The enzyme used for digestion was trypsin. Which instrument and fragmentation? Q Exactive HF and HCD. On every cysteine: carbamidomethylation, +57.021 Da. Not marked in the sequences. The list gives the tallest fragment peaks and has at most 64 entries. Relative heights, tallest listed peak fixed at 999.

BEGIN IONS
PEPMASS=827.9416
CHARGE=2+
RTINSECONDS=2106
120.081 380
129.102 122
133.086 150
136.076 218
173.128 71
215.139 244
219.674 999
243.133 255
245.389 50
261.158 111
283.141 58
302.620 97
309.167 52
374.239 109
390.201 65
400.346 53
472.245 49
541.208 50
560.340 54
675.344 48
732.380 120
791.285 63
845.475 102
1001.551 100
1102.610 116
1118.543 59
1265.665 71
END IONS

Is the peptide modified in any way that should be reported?
No.

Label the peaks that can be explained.
y(2) +NK at 261.158, y(3) +L at 374.239, y(5) +SV at 560.340, y(7) +GD at 732.380, y(8) +I at 845.475, y(10) +GV at 1001.551, y(11) +T at 1102.610, y(12) +Y at 1265.665, b(2) +EL at 243.133, b(3) +F at 390.201, y(1)-18 at 129.102, a(2) at 215.139, Imm-F at 120.081, Imm-Y at 136.076

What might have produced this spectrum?
ELFYTGVIGDSVLNK (99%)

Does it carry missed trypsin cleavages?
None.

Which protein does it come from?
Translocon component PTEX88 (PF3D7_1105600, Q8IIU7), residues 158 to 172.

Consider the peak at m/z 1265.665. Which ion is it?
m/z 1265.665 = y(12); the last 12 residues (YTGVIGDSVLNK), charge 1+.

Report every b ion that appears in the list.
b2 and b3.